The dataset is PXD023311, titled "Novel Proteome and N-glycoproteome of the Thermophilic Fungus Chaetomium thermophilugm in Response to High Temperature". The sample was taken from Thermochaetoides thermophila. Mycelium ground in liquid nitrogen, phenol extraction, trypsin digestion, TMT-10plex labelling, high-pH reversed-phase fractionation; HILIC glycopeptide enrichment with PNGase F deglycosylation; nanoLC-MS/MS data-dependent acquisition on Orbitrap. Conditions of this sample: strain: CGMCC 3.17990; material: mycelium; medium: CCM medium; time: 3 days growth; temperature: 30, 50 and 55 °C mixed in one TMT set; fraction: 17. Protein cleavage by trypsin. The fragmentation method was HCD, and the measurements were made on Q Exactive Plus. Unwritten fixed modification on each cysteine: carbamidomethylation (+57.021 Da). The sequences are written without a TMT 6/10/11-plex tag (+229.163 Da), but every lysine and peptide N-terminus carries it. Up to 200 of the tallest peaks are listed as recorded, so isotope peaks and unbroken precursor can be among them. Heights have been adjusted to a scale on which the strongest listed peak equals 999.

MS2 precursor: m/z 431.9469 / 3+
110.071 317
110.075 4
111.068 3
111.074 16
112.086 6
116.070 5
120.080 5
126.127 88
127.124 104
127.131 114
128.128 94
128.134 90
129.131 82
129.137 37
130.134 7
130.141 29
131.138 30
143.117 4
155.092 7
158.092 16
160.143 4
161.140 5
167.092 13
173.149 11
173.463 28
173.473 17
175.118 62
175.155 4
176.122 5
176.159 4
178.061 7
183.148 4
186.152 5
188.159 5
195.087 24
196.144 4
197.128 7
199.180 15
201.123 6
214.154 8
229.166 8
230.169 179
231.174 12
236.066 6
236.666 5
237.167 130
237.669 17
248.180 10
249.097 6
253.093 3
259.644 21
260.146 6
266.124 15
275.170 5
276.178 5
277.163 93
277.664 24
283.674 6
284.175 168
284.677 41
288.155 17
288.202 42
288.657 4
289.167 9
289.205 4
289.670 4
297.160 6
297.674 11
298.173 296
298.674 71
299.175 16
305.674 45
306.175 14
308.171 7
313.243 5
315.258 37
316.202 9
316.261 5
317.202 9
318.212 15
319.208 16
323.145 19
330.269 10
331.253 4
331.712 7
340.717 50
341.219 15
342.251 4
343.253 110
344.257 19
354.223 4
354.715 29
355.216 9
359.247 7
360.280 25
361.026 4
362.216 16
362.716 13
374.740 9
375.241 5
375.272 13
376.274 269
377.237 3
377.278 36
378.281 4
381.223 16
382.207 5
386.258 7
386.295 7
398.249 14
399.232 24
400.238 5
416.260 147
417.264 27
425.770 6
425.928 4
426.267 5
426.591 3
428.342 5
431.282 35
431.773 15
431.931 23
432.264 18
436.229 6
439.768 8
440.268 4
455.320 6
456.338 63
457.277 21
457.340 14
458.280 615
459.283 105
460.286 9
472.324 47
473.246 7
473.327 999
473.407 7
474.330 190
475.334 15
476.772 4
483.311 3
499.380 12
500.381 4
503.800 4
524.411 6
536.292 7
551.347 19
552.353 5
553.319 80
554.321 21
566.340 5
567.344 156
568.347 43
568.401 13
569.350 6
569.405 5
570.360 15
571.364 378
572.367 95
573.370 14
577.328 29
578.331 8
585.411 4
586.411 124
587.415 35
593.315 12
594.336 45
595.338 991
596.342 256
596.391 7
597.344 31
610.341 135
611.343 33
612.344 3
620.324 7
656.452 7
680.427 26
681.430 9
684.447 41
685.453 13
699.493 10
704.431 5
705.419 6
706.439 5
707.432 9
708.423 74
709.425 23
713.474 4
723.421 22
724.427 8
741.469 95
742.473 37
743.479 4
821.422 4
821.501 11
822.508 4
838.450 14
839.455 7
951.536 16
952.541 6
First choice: LDHILPK
Estimated confidence: confident, 99%
Competing matches: none close
Chemical formula: C55[13C]8H106N12[15N]2O14 | Monoisotopic mass: 1292.8222 Da | Share of listed intensity explained: 68% | Bonds covered: 6 of 6 | Protein match: Aspartyl-tRNA synthetase-like protein (CTHT_0060810, G0SF50) | Position in protein: 344-350 | Species: Chaetomium thermophilum | Precursor neutral mass: 1292.819 Da | Order taken from the database: none
Ion assignments: 376.274 y1 +K, 473.327 y2 +P, 237.167 y2^2, 586.411 y3 +L, 699.493 y4 +I, 343.253 b1 +L, 458.280 b2 +D, 595.338 b3 +H, 298.173 b3^2, 708.423 b4 +I, 354.715 b4^2, 821.501 b5 +L, 359.247 y1-NH3, 455.320 y2-H2O, 568.401 y3-H2O, 577.328 b3-H2O, 289.167 b3-H2O^2, 315.258 a1, 567.344 a3, 680.427 a4, 253.093 int(DH), 110.071 imm(H), 230.169 intact tag, 126.127 reporter, 127.124 reporter, 127.131 reporter, 128.128 reporter, 128.134 reporter, 129.131 reporter, 129.137 reporter, 130.134 reporter, 130.141 reporter, 131.138 reporter, 111.074 imm(H) M+1, 231.174 intact tag M+1, 237.669 y2^2 M+1, 289.670 b3-H2O^2 M+1, 298.674 b3^2 M+1, 299.175 b3^2 M+2, 316.261 a1 M+1, 344.257 b1 M+1, 355.216 b4^2 M+1, 377.278 y1 M+1, 378.281 y1 M+2, 459.283 b2 M+1, 460.286 b2 M+2, 474.330 y2 M+1, 475.334 y2 M+2, 568.347 a3 M+1, 569.350 a3 M+2, 569.405 y3-H2O M+1, 578.331 b3-H2O M+1, 587.415 y3 M+1, 596.342 b3 M+1, 597.344 b3 M+2, 681.430 a4 M+1, 709.425 b4 M+1, 822.508 b5 M+1